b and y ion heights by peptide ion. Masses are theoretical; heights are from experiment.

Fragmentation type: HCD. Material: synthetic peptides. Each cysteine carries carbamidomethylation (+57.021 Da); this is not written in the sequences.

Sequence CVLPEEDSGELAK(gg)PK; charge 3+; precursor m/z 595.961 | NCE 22
147.113	3	y1+
244.166	57	y2+
260.106	50	b2+
335.716	18	y5++
373.190	49	b3+
400.237	3	y6++
428.748	13	y7++
470.243	3	b4+
472.264	15	y8++
486.303	46	y3+
529.777	7	y9++
557.341	100	y4+
594.299	3	y10++
599.286	18	b5+
658.820	2	y11++
670.425	57	y5+
707.346	96	y12++
728.328	10	b6+
763.888	97	y13++
771.859	15	b13++
799.467	13	y6+
843.355	17	b7+
856.489	23	y7+
930.387	11	b8+
943.521	10	y8+
987.409	15	b9+
1058.548	5	y9+
1116.451	52	b10+
1229.535	3	b11+
1300.573	4	b12+

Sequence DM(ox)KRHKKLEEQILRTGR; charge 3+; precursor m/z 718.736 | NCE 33
175.119	50	y1+
422.262	75	y7++
486.783	100	y8++
671.894	25	y11++
735.941	50	y12++
804.471	100	y13++

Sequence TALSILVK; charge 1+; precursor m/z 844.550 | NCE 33
147.113	54	y1+
173.092	38	b2+
286.176	38	b3+
359.265	81	y3+
373.208	90	b4+
472.349	31	y4+
486.292	100	b5+
559.381	38	y5+
599.376	50	b6+

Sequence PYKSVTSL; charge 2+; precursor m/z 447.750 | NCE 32
132.102	59	y1+
219.134	100	y2+
261.123	18	b2+
320.182	6	y3+
382.203	8	b7++
389.218	13	b3+
476.250	17	b4+
506.282	4	y5+
575.319	6	b5+
634.377	22	y6+
676.366	14	b6+
763.398	10	b7+
797.440	26	y7+

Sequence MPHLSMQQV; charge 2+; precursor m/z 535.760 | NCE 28
118.086	28	y1+
246.145	35	y2+
283.641	3	b5++
349.162	5	b6++
366.159	18	b3+
374.203	4	y3+
413.191	54	b7++
477.220	20	b8++
479.243	27	b4+
505.244	2	y4+
566.276	39	b5+
697.316	54	b6+
825.375	100	b7+
842.419	8	y7+
939.472	4	y8+
953.433	28	b8+

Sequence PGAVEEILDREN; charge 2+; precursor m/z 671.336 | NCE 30
133.061	9	y1+
155.081	37	b2+
226.119	100	b3+
325.187	56	b4+
418.204	21	y3+
454.230	21	b5+
533.231	26	y4+
540.788	7	b10++
583.272	23	b6+
605.309	19	b11++
646.315	49	y5+
696.356	16	b7+
759.400	40	y6+
809.440	7	b8+
888.442	51	y7+
924.467	5	b9+
1017.485	88	y8+
1116.553	33	y9+
1187.590	16	y10+
1244.612	30	y11+

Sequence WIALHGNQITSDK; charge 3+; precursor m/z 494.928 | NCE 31
147.113	35	y1+
262.140	10	y2+
300.171	8	b2+
349.172	18	y3+
371.208	3	b3+
396.711	3	b7++
403.206	2	y7++
450.219	38	y4+
460.741	2	b8++
500.246	100	y9++
556.788	22	y10++
563.304	16	y5+
592.307	78	y11++
648.849	66	y12++
668.836	2	b12++
691.362	7	y6+
792.415	3	b7+
805.405	7	y7+
862.427	40	y8+
920.474	2	b8+
999.485	11	y9+
1112.569	2	y10+

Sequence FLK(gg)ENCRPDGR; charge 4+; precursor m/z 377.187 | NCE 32
175.119	8	y1+
222.614	5	y4++
232.140	100	y2+
261.160	8	b2+
300.664	7	y5++
347.167	6	y3+
380.680	39	y6++
437.701	55	y7++
444.220	30	y4+
453.558	1	y10+++
502.222	99	y8++
503.298	1	b3+
623.291	13	y9++

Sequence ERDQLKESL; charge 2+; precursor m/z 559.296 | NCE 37
132.102	28	y1+
219.134	37	y2+
265.122	2	b4++
286.151	10	b2+
348.177	2	y3+
385.711	8	b6++
401.178	28	b3+
450.233	55	b7++
476.271	9	y4+
493.749	22	b8++
494.775	1	y8++
529.237	62	b4+
589.356	1	y5+
642.321	100	b5+
770.416	72	b6+
899.458	15	b7+
986.490	3	b8+

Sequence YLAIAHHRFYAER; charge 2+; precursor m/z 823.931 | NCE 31
175.119	100	y1+
277.155	29	b2+
348.192	46	b3+
375.199	7	y3+
558.278	12	y8++
669.372	12	b6+
672.354	7	b11++
685.330	11	y5+
685.857	14	y11++
806.431	35	b7+
978.490	7	y7+
1115.549	6	y8+
1472.743	37	b12+

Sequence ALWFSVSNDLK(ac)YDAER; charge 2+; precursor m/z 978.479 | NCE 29
175.119	6	y1+
185.128	4	b2+
304.162	3	y2+
371.208	31	b3+
375.199	19	y3+
490.226	17	y4+
518.276	12	b4+
605.308	4	b5+
653.289	29	y5+
823.394	26	y6+
936.479	20	y7+
1051.505	17	y8+
1165.548	37	y9+
1252.580	100	y10+
1351.649	32	y11+
1438.681	62	y12+
1585.749	26	y13+

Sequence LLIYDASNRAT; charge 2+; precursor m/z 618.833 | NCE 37
120.066	2	y1+
227.175	81	b2+
340.259	5	b3+
347.204	2	y3+
461.247	5	y4+
548.279	17	y5+
619.316	78	y6+
734.343	66	y7+
897.406	100	y8+
1010.490	54	y9+
1123.574	7	y10+